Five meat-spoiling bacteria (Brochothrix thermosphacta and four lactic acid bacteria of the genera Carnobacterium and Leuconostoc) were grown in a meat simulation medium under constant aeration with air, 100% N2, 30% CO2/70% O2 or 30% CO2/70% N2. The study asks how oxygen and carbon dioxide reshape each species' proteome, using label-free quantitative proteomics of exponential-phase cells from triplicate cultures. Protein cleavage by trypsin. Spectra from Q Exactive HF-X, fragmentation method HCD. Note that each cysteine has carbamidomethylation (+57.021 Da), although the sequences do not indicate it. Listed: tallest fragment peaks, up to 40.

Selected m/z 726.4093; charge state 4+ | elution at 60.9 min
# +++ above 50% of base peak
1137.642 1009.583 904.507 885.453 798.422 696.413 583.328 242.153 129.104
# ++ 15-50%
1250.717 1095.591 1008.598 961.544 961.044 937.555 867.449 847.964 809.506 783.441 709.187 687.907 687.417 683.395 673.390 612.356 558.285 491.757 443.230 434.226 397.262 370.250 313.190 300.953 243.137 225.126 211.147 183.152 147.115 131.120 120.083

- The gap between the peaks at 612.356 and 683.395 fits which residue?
  A gap of 71.039 fits alanine (A), residue mass 71.037.

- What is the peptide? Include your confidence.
  KLQGGQADSPLLEDSLIEAQLLGEHLK - 0.90

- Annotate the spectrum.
  129.10	y1-H2O
147.12	y1
183.15	int. PL-CO
211.15	int. PL
225.13	int. LE-H2O
242.15	int. LQ
243.14	int. LE
313.19	y8+++
370.25	b3
397.26	y3
434.23	b9-H2O++
443.23	b9++
491.76	b10++
583.33	y5
612.36	b6
673.39	y18+++
683.40	b7
696.41	y6
783.44	y14++
798.42	b8
809.51	y7
847.96	y15++
867.45	b9-H2O
885.45	b9
904.51	y16++
937.56	y8
961.04	y17++
961.54	y17++ iso1
1008.60	y9
1009.58	y18++
1095.59	b11
1137.64	y10
1250.72	y11

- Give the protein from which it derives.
  Histidine phosphatase family protein (CKN69_11430, A0A5F0MCY0, Carnobacterium divergens), residues 19 to 45.

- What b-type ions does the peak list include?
  b3, b6, b7, b8, b9, b10 and b11.